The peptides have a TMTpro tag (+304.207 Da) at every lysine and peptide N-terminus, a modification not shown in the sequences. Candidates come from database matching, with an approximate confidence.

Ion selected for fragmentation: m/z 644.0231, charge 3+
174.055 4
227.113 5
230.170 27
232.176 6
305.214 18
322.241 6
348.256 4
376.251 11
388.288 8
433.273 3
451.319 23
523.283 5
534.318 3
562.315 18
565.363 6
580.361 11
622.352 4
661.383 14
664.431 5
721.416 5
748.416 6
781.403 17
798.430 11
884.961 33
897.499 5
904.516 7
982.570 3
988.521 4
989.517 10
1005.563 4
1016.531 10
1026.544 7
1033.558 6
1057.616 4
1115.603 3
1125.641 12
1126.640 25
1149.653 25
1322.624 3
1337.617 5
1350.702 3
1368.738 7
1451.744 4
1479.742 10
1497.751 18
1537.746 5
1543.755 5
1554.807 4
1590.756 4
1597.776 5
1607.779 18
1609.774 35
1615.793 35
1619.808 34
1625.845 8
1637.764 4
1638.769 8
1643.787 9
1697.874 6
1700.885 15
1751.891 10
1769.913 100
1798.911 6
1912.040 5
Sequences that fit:
1) AGEVSREVW[+31.9898]EK | 90%
Modifications: dioxidation on W9; Precursor error: +1.1 ppm; Cleavages seen: 10 of 10; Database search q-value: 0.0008; Order not shown by the fragments: none
Peak identities:
174.055 4 ?
227.113 5 ?
230.170 27 ?
232.176 6 ?
305.214 18 tag ion
322.241 6 ?
348.256 4 a1
376.251 11 b1
388.288 8 ?
433.273 3 b2
451.319 23 y1
523.283 5 ?
534.318 3 a3
562.315 18 b3
565.363 6 ?
580.361 11 y2
622.352 4 ?
661.383 14 b4
664.431 5 ?
721.416 5 ?
748.416 6 b5
781.403 17 y3-NH3
798.430 11 y3
884.961 33 ?
897.499 5 y4
904.516 7 b6
982.570 3 ?
988.521 4 ?
989.517 10 ?
1005.563 4 a7
1016.531 10 b7-NH3
1026.544 7 y5
1033.558 6 b7
1057.616 4 ?
1115.603 3 b8-NH3
1125.641 12 ?
1126.640 25 ?
1149.653 25 ?
1322.624 3 ?
1337.617 5 ?
1350.702 3 b9
1368.738 7 y8
1451.744 4 a10
1479.742 10 b10
1497.751 18 ?
1537.746 5 ?
1543.755 5 ?
1554.807 4 y10
1590.756 4 ?
1597.776 5 ?
1607.779 18 ?
1609.774 35 ?
1615.793 35 ?
1619.808 34 ?
1625.845 8 ?
1637.764 4 ?
1638.769 8 ?
1643.787 9 ?
1697.874 6 ?
1700.885 15 ?
1751.891 10 ?
1769.913 100 ?
1798.911 6 ?
1912.040 5 ?

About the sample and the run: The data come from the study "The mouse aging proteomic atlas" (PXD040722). Organism: Mus musculus. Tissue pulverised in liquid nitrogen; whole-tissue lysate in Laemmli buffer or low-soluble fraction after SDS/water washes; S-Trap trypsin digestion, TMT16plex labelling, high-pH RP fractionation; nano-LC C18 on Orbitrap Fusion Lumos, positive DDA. Recorded for this sample: strain: C57BL/6J; genotype: wild type; mixed in run: ages 6, 15, 24 and 30 months. Proteolysis: trypsin. What were the spectra measured on? Orbitrap Fusion Lumos.